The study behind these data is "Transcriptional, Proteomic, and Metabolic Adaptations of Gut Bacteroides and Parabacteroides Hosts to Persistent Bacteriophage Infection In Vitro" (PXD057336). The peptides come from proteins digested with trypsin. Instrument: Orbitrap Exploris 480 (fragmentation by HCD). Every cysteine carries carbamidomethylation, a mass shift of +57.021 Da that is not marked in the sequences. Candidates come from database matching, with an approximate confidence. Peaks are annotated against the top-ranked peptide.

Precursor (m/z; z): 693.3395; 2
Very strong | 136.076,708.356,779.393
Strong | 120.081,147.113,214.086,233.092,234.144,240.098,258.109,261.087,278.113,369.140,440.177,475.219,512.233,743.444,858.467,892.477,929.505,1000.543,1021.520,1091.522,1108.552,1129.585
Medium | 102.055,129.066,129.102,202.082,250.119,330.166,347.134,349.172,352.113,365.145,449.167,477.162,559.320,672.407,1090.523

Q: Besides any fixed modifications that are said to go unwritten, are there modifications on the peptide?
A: No, none to report.

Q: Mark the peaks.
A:
147.113: y1
234.144: y2
349.172: y3
512.233: y4
708.356: y6
779.393: y7
892.477: y8
1021.520: y9
1108.552: y10
278.113: b2
365.145: b3
129.102: y1-H2O
1091.522: y10-NH3
261.087: b2-NH3
347.134: b3-H2O
477.162: b4-NH3
250.119: a2
202.082: int(NS)
330.166: int(SEL)
475.219: int(PVYD)
102.055: imm E
136.076: imm Y

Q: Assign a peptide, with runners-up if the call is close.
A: YNSELAPVYDSK
Est. probability: 0.90
Probably co-isolated: EQEAADALNNAIK/2 at m/z 693.85, with b2 258.109, y5 559.320, y6 672.407, y7 743.444, y8 858.467, y9 929.505, y10 1000.543, y11 1129.585